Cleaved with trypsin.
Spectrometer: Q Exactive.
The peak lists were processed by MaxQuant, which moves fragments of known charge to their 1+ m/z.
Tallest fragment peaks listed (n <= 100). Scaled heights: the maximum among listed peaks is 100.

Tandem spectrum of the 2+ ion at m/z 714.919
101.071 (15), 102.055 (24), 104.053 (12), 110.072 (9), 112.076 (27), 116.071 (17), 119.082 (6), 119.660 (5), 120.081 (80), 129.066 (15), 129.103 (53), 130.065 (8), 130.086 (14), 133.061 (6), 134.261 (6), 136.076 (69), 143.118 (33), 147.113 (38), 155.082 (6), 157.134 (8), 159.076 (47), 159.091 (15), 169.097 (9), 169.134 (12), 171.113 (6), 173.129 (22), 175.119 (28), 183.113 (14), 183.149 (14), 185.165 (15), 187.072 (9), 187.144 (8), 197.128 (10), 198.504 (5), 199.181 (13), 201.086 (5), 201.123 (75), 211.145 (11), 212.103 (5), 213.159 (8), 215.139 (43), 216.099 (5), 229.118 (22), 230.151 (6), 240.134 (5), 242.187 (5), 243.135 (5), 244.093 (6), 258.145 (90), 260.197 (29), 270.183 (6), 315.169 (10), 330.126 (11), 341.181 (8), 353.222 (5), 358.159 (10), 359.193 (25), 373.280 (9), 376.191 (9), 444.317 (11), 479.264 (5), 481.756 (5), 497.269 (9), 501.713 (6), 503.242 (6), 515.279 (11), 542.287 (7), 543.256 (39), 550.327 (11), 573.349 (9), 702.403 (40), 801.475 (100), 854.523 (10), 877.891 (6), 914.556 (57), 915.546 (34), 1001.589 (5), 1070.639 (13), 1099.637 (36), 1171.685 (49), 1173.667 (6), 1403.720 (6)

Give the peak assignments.
mz,ion
147.113,y1 +K
260.197,y2 +L
373.280,y3 +L
444.317,y4 +A
702.403,y6 +EE
801.475,y7 +V
914.556,y8 +L
1070.639,y9 +K[+27.9949]
1171.685,y10 +T
159.076,b2 +TG
258.145,b3 +V
359.193,b4 +T
515.279,b5 +K[+27.9949]
129.103,y1-H2O
130.086,y1-NH3
242.187,y2-H2O
240.134,b3-H2O
341.181,b4-H2O
497.269,b5-H2O
230.151,a3
358.159,int(VEE)
102.055,immonium E

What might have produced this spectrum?
TGVTK[+27.9949]LVEEALLK (good)

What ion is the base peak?
The peak at m/z 801.475 is y7: the last 7 residues (VEEALLK), charge 1+.